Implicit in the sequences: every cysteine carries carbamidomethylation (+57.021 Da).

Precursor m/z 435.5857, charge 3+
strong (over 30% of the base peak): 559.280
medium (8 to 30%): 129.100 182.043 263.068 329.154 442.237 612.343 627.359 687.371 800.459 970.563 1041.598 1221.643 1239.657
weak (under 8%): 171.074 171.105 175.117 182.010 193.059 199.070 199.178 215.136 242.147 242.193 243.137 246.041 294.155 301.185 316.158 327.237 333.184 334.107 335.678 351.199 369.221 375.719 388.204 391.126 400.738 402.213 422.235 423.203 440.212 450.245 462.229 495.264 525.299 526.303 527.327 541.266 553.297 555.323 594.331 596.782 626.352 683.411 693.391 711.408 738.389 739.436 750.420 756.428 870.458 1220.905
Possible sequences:
- RGDIIGVVGHPGK, almost certain, 99%
PTMs: none
Formula: C57H97N19O16
Calculated mass: 1303.7361 Da
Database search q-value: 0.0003
Precursor neutral mass: 1303.735 Da
Ions assigned: 129.100 [y1-H2O], 301.185 [y3], 329.154 [b3], 442.237 [b4], 495.264 [y5], 527.327 [a5], 555.323 [b5], 594.331 [y6], 612.343 [b6], 683.411 [a7], 693.391 [y7], 711.408 [b7], 750.420 [y8]
Likely co-fragmented peptide: DM[Oxidation]AGLLKPESAR/3 at m/z 435.23, with 175.117 [y1], 263.068 [b2], 333.184 [y3], 334.107 [b3], 391.126 [b4], 462.229 [y4], 559.280 [y5], 687.371 [y6], 800.459 [y7], 970.563 [y9], 1041.598 [y10]

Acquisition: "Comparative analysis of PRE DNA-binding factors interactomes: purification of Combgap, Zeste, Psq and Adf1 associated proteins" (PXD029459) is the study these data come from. The analysed material came from Drosophila melanogaster. The sample: strain: S2 cells; material: nuclear extract; extract: immunoprecipitation eluate. Digest: trypsin. The instrument used was Orbitrap Fusion Lumos.